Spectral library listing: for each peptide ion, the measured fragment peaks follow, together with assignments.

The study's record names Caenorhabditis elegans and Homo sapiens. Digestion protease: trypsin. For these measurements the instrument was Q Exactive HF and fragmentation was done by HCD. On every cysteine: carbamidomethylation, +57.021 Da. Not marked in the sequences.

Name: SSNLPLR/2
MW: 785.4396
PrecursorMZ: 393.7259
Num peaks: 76
56.050 12
60.044 43 a1
69.131 2
70.029 7
70.065 20 imm P
72.081 24
74.060 13
84.044 16
84.081 16
86.096 53 imm L/I
87.055 55 imm N
88.039 4
98.060 7
101.071 8
102.055 13
104.052 2
105.065 3
110.071 13
112.086 3 imm R-NH3
120.080 100
120.090 4
129.066 15
129.102 25
130.086 12
136.075 12
141.103 3
147.076 29 a2
147.112 16
157.060 3 b2-H2O
157.133 2
158.092 3 y1-NH3
166.061 3
169.061 3
169.915 2
173.128 4
175.071 16 b2
175.118 32 y1
181.060 3
182.127 2
183.113 5
185.055 2
185.164 4
186.123 4
190.053 11
191.117 48
200.139 13
202.081 5
204.134 11
207.111 2
211.143 4
216.097 14
219.112 5
221.128 8
251.101 4
270.141 2
271.104 2 b3-H2O
285.131 3
288.203 6 y2
289.114 4 b3
303.655 5
319.096 2
351.202 18
368.227 6 y3-NH3
369.224 8
375.204 2
385.254 48 y3
385.310 3
402.194 2 b4
462.233 2
498.338 12 y4
566.291 7
567.286 4
595.360 3 y5-NH3
612.382 9 y5
613.377 3
692.778 2
How sure: secure

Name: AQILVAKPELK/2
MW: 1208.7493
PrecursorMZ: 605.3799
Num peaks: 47
84.044 17 imm E-H2O
84.081 29 imm K-NH3
86.096 67 imm L/I
89.071 22
96.691 8
101.071 14 imm Q
102.055 11 imm E
110.071 23
120.081 30
129.066 9
129.102 45 y1-H2O
130.086 16 y1-NH3
136.075 19
136.755 7
147.113 33 y1
152.057 11
159.091 9
165.100 8
171.149 10
173.129 24
175.119 18
183.077 29 b2-NH3
185.164 8
199.180 10 internal-IL-CO
200.103 100 b2
200.139 13 internal-AK
201.124 15
202.153 7
221.324 9
223.106 7
227.103 10 internal-PE
227.174 10 internal-IL
231.491 7
233.129 9
260.196 16 y2
262.150 9
303.629 18
303.670 13
313.186 31 b3
390.164 8
486.291 34 y4
685.422 16 y6
784.493 23 y7
897.587 15
998.613 8
1010.659 8 y9
1149.031 8
How sure: secure

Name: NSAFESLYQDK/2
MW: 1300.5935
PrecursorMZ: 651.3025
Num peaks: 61
102.055 10 imm E
110.071 23
115.050 10
120.080 51 imm F
129.066 11
129.102 100 y1-H2O
130.086 18 y1-NH3
136.076 29 imm Y
143.118 7
147.112 29 y1
157.060 22
157.096 18
158.092 12
169.095 5
169.132 9
174.087 37 a2
175.118 19
183.150 6
184.071 13 b2-H2O
185.056 10 b2-NH3
185.129 7
185.162 6
187.107 14
191.118 6 internal-AF-CO
199.178 5
200.139 12
201.122 6 internal-SL
202.082 74 b2
207.113 8
219.114 10 internal-AF
228.134 5
231.962 5
237.096 6
238.080 7
244.093 9 internal-QD
255.108 13 b3-H2O
256.093 15 b3-NH3
257.229 5
262.140 23 y2
273.118 37 b3
277.117 9 internal-FE
278.151 6
292.127 9 internal-YQ
303.625 17
303.669 16
309.850 5
359.032 6
372.186 14 y3-H2O
373.175 11 y3-NH3
388.241 9
390.199 11 y3
407.153 8 internal-YQD
553.261 20 y4
666.340 7 y5
753.382 28 y6
769.359 6
864.413 7 y7-H2O
882.419 22 y7
1029.495 18 y8
1100.511 8 y9
1101.528 7
How sure: secure

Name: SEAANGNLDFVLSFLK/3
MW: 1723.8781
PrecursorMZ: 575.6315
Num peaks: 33
120.080 100 imm F
125.839 8
126.055 8
129.102 16 y1-H2O
130.086 9 y1-NH3
136.075 9
147.112 22 y1
149.036 8
154.049 9
171.077 9
172.071 9 internal-NG
189.086 31 a2
217.082 38 b2
219.150 9 internal-FV-CO
227.763 7
229.117 10 internal-LD
235.107 11 internal-SF
247.145 10 internal-FV
260.196 13 y2
269.091 8
288.117 18 b3
288.199 9
303.640 39
330.181 17 internal-LSF-H2O
348.190 8 internal-LSF
394.476 10
407.259 13 y3
494.298 20 y4
607.375 36 y5
706.449 17 y6
853.517 18 y7
1279.190 8
1368.930 8
How sure: secure

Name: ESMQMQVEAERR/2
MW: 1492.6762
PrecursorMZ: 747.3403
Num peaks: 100
104.052 33 imm M
112.087 18 imm R-NH3
116.070 4
129.102 18
129.112 5 imm R
130.086 4
147.113 21
149.074 6
157.109 6 y1-H2O
158.092 5 y1-NH3
171.076 6
175.118 100 y1
186.827 4
186.848 4
187.107 7
189.087 5 a2
191.084 6 internal-SM-CO
199.071 17 b2-H2O
200.100 4
217.082 16 b2
219.080 6 internal-SM
221.255 7
229.117 7 internal-VE
230.129 4
242.188 4
243.097 5
258.121 18
260.105 33 internal-MQ
260.197 46
276.156 6
303.652 15
312.102 13
313.207 13 y2-H2O
314.194 9 y2-NH3
316.151 5
330.110 31 b3-H2O
331.219 52 y2
347.139 17 internal-SMQ
348.126 5 b3
355.196 4
357.180 6
359.109 6
365.150 11
371.140 8
375.227 20
387.188 4
415.181 9
430.177 5
443.232 7 y3-NH3
444.243 5 y7^2
454.178 7
458.168 31 b4-H2O
459.164 8
476.180 15 b4
488.173 17
490.249 47
496.185 5
509.752 5 y8^2
514.198 8
514.273 17 y4-NH3
519.199 4
531.219 7
531.298 27 y4
573.265 5
573.787 5 y9^2
589.206 17 b5-H2O
600.295 4
601.260 8
607.222 7 b5
639.305 10 y10^2
643.312 29 y5-NH3
660.341 11 y5
676.342 8
682.823 37 y11^2
699.375 5
713.355 7
729.352 17
729.828 6
735.284 4 b6
738.339 79 parent-H2O^2
742.383 25 y6-NH3
759.411 6 y6
779.370 22
816.345 5 b7-H2O
827.441 5
854.434 5
866.057 4
870.444 24 y7-NH3
887.467 5 y7
958.478 5
1001.480 30 y8-NH3
1018.512 7 y8
1059.214 5
1112.518 5
1129.531 8 y9-NH3
1137.570 5
1260.590 4 y10-NH3
1319.564 18 b11
1337.569 11
1339.555 4
How sure: secure

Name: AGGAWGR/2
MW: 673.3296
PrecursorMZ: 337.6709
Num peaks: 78
59.729 1
60.045 2
60.056 4
69.070 3
70.065 14
72.081 19
74.060 2
84.044 4
84.081 17
86.079 2
86.091 2
86.096 100
87.055 3
88.039 3
101.071 17 a2
102.055 7
110.071 9
112.087 3 imm R-NH3
115.050 5
115.087 3
116.070 2
120.080 92
120.091 3
128.107 3
129.065 18 b2
129.102 9
130.086 8
136.075 7
147.113 10
152.070 3
155.081 2
156.076 3
158.092 6 a3
159.091 3 imm W
167.554 2
169.062 2
173.092 8
175.119 38 y1
185.164 29
186.087 3 b3
201.087 3
201.123 3
205.096 2
206.092 2
213.087 1
213.160 5
222.631 2
232.139 2 y2
233.165 11
243.109 2
249.098 6
266.161 4
267.108 8
273.119 5
274.874 2
279.139 2
284.171 9
290.145 2
291.471 2
303.665 3
307.430 1
321.156 3
344.169 5
345.225 2
361.196 9
369.140 2
380.195 3
395.203 5
413.213 2
416.153 2
462.230 25
472.224 4 y4-NH3
474.267 3
489.253 3 y4
526.296 4
546.277 6 y5
561.298 5
603.297 10 y6
How sure: secure